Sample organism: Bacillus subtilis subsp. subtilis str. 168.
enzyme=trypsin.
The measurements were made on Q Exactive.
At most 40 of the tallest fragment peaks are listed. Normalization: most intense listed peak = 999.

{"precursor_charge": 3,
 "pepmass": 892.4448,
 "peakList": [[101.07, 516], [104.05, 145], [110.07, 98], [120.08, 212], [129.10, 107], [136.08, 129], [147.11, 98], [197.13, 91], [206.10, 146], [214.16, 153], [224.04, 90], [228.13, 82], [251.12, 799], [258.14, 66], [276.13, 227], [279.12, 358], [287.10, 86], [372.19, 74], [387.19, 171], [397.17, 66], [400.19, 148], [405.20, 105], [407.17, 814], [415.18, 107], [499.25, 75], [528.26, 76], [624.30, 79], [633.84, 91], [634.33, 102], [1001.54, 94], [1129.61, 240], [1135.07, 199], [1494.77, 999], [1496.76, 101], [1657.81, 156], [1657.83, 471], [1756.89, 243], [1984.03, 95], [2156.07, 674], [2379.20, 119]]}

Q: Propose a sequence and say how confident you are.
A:
- MFQIGDNIVYPMHGAGIIEAIEEK | 99%

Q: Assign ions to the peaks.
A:
mz,ion
101.07,imm Q
104.05,imm M
110.07,imm H
120.08,imm F
129.10,y1-H2O
136.08,imm Y
147.11,y1
228.13,int(NI)
251.12,a2
258.14,y2-H2O
279.12,b2
287.10,int(GDN)
387.19,y3-H2O
400.19,int(IGDN)
405.20,y3
407.17,b3
633.84,y12^2
634.33,y12^2 13C
1001.54,y9
1129.61,y11
1135.07,y21^2
1494.77,y14
1657.83,y15
1756.89,y16
1984.03,y18
2156.07,y20
2379.20,y22-H2O

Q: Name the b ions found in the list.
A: b2 and b3.

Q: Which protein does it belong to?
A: Putative transcription factor YdeB (ydeB, P96659), residues 1 to 24.

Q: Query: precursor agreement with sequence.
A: A theoretical m/z of 892.4451 puts the error at -0.3 ppm.

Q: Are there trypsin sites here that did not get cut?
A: Zero missed sites.